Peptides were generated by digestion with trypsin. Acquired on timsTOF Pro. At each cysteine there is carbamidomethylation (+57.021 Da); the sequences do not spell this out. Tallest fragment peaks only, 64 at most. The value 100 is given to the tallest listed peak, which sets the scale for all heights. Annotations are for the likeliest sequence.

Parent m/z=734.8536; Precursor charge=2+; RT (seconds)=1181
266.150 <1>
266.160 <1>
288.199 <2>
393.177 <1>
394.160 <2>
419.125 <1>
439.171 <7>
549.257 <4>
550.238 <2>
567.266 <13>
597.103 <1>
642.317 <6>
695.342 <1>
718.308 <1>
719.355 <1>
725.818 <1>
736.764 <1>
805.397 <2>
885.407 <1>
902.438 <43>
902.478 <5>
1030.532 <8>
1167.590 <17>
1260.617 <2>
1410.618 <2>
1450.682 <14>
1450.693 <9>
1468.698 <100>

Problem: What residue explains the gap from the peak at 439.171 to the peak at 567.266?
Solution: Spacing 128.095 -> lysine (K), residue mass 128.095.

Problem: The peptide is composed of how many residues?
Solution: 11 residues in total.

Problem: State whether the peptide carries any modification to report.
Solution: No reportable modification.

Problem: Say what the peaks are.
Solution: [(288.199, "y2"), (419.125, "int(CEE)"), (439.171, "b3"), (549.257, "b4-H2O"), (550.238, "b4-NH3"), (567.266, "b4"), (885.407, "y7-NH3"), (902.438, "y7"), (1030.532, "y8"), (1167.590, "y9"), (1468.698, "precursor")]

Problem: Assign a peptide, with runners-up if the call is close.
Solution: WDHKPVCEEIR (0.99)

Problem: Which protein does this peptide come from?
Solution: Complement factor H like 4 isoform X1 (cfhl4, A0A9R0ANA8, Cyprinus carpio), residues 512 to 522 (other genes whose proteins hold it: 1).

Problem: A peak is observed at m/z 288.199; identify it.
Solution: Ion: y2. m/z: 288.199. Corresponds to the last 2 residues (IR), charge 1+.

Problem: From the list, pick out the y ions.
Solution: y2, y7, y8 and y9.

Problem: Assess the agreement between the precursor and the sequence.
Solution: -0.2 ppm, based on a calculated m/z of 734.8537.